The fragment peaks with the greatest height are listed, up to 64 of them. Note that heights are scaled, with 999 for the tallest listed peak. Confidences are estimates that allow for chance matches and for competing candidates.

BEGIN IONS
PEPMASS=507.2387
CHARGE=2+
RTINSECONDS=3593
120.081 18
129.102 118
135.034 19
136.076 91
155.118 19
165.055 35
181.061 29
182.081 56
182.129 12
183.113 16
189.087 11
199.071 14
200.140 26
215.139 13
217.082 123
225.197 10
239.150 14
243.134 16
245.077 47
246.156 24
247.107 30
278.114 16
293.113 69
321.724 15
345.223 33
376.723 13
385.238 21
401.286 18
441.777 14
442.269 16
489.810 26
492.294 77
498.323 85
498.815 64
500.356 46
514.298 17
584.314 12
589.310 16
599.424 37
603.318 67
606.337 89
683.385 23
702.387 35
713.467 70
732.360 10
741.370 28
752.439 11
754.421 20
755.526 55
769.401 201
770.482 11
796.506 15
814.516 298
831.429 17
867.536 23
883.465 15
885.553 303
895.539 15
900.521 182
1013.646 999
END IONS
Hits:
- DEYNFVRA - very high, 99%
Modifications: none
Formula: C45H64N12O15
Calculated monoisotopic mass: 1012.4614 Da
Matched intensity: 19%
Bonds covered: 5 of 7
Source protein: Homeodomain-interacting protein kinase 3 (HIPK3, Q9H422)
Protein's organism: Homo sapiens
Order not fixed by the main ion series: D1-E2, R7-A8
Peak annotations: 246.156 is y2, 345.223 is y3, 492.294 is y4, 606.337 is y5, 769.401 is y6, 245.077 is b2, 589.310 is y5-NH3, 217.082 is a2, 120.081 is F immonium, 136.076 is Y immonium
Probably co-isolated: KATNVVRLL/2 at m/z 507.33, with 200.140 is b2, 401.286 is y3, 500.356 is y4, 514.298 is b5, 599.424 is y5, 713.467 is y6, 814.516 is y7, 885.553 is y8

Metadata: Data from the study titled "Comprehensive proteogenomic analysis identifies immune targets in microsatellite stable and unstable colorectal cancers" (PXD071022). The specimen is from Homo sapiens. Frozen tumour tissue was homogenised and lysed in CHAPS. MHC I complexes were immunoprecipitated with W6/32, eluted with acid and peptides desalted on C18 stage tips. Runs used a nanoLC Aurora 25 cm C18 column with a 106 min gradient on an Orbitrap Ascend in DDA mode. Conditions of this sample: material: primary tumor tissue (large intestine); clinical group: colorectal adenocarcinoma; extract: HLA class I peptides (W6/32 immunoprecipitation). Protease treatment was omitted before the peptides were measured. These spectra were measured on Orbitrap Ascend.